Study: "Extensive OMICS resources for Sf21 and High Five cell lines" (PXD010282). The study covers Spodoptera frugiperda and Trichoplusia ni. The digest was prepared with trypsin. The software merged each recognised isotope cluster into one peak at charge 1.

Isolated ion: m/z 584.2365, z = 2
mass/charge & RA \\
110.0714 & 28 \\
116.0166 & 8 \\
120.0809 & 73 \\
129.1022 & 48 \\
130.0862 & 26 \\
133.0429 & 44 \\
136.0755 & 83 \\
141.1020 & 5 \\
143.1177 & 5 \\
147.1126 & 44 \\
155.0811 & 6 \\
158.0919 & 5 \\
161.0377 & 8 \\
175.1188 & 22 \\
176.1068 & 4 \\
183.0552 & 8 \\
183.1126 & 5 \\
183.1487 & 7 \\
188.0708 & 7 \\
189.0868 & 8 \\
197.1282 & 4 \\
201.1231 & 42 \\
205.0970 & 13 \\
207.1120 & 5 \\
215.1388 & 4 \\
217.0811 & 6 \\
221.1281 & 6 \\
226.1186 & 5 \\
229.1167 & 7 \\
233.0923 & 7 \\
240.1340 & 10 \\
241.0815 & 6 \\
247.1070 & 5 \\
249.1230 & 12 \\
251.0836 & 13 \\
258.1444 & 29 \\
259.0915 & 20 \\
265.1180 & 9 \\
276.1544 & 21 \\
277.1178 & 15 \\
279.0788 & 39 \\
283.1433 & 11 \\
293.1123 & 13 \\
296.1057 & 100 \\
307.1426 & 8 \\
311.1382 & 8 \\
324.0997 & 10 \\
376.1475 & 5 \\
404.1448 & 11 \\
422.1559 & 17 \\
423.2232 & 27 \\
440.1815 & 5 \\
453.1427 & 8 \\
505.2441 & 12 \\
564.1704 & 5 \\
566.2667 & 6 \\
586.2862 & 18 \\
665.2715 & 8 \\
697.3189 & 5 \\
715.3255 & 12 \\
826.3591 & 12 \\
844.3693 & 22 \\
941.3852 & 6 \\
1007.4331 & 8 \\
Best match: C(+57.02)YEEYFEK
How sure: confident
Molecular formula: C53H70N10O18S
Theoretical neutral mass: 1166.4590 Da
Precursor mass error: -0.5 ppm
Bond coverage: 7 of 7
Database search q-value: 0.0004
Taxon: Spodoptera frugiperda
Ion assignments: 147.1126 (y1 +K); 276.1544 (y2 +E); 423.2232 (y3 +F); 586.2862 (y4 +Y); 715.3255 (y5 +E); 844.3693 (y6 +E); 1007.4331 (y7 +Y); 324.0997 (b2 +C(+57.02)Y); 453.1427 (b3 +E); 129.1022 (y1-H2O); 130.0862 (y1-NH3); 258.1444 (y2-H2O); 697.3189 (y5-H2O); 826.3591 (y6-H2O); 564.1704 (b4-H2O); 133.0429 (a1); 296.1057 (a2); 241.0815 (int EE-H2O); 249.1230 (int FE-CO); 259.0915 (int EE); 265.1180 (int YE-CO); 277.1178 (int FE); 283.1433 (int YF-CO); 293.1123 (int YE); 311.1382 (int YF); 404.1448 (int YEE-H2O); 422.1559 (int YEE); 440.1815 (int EYF); 120.0809 (imm. F); 136.0755 (imm. Y)